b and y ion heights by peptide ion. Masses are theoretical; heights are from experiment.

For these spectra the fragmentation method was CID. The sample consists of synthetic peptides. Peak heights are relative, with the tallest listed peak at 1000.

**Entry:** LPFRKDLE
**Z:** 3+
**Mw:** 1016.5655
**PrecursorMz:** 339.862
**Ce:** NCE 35
|mz|height|ion|
|---|---|---|
|321.71|10|b5++|
|330.69|60|y5++|
|358.21|20|b3|
|379.22|20|b6++|
|404.22|90|y6++|
|435.76|30|b7++|
|452.75|1000|y7++|

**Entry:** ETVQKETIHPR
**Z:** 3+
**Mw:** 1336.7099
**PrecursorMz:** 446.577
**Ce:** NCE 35
|mz|height|ion|
|---|---|---|
|205.12|20|y3++|
|272.17|40|y2|
|312.18|30|y5++|
|409.23|50|y3|
|440.75|1000|y7++|
|504.78|20|y8++|
|554.32|40|y9++|

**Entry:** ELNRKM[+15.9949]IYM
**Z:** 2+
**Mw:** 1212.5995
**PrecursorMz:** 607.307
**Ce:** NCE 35
|mz|height|ion|
|---|---|---|
|243.13|34|b2|
|313.12|517|y2|
|394.71|69|b6++|
|426.21|69|y3|
|451.25|207|b7++|
|486.24|345|y7++|
|513.28|138|b4|
|532.78|1000|b8++|
|542.79|483|y8++|
|573.24|103|y4|
|641.37|310|b5|
|701.34|34|y5|
|788.41|241|b6|
|901.49|414|b7|
|971.48|69|y7|
|1064.56|34|b8|

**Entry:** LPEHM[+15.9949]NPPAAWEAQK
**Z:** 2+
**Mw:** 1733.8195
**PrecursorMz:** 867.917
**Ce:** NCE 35
|mz|height|ion|
|---|---|---|
|275.17|10|y2|
|346.21|80|y3|
|475.25|90|y4|
|477.25|50|b4|
|537.76|20|b10++|
|624.28|80|b5|
|629.80|40|y11++|
|630.80|30|b11++|
|661.33|170|y5|
|695.32|60|b12++|
|698.33|490|y12++|
|730.84|100|b13++|
|732.37|170|y6|
|738.32|420|b6|
|762.85|100|y13++|
|794.86|200|b14++|
|803.40|140|y7|
|811.38|280|y14++|
|835.38|70|b7|
|900.46|140|y8|
|932.43|10|b8|
|997.51|1000|y9|
|1003.47|130|b9|
|1074.50|160|b10|
|1111.55|330|y10|
|1258.59|130|y11|
|1260.58|150|b11|
|1389.63|130|b12|
|1395.65|40|y12|
|1460.66|120|b13|
|1524.69|40|y13|
|1588.72|30|b14|

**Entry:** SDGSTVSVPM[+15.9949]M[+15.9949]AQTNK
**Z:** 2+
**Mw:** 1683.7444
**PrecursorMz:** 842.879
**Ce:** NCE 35
|mz|height|ion|
|---|---|---|
|362.20|10|y3|
|490.26|10|y4|
|547.24|40|b6|
|634.27|20|b7|
|669.82|20|y12++|
|733.34|90|b8|
|741.85|20|y14++|
|799.36|50|y15++|
|952.42|1000|y8|
|1051.49|120|y9|
|1138.52|290|y10|
|1195.50|10|b12|
|1237.59|40|y11|
|1323.56|20|b13|